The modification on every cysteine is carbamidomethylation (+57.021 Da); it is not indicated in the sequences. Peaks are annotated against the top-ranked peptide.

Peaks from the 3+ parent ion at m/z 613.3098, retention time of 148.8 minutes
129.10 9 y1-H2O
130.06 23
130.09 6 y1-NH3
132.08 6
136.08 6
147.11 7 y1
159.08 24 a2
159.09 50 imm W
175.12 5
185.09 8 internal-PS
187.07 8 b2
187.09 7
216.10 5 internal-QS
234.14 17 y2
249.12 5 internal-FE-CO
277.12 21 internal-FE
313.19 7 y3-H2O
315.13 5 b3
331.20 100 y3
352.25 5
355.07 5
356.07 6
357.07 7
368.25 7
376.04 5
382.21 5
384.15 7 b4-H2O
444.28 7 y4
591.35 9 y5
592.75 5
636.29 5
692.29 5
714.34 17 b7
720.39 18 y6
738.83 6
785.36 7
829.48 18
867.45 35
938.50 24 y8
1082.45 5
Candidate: DAQSLQAWAFEFLPSK [confident, 99%]
Explained intensity: 67%
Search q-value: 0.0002
Protein: DnaJ homolog subfamily C member 10 (MEDL_29677, A0A8S3S284)
Protein's organism: Mytilus edulis
Measured neutral mass: 1836.908 Da
Order not shown by the fragments: D1-A2, S4-A7, A9-F10

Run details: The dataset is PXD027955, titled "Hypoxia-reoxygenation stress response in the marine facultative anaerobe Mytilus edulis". The sample is from Mytilus edulis. Proteins were digested with trypsin. Data acquired on Q Exactive.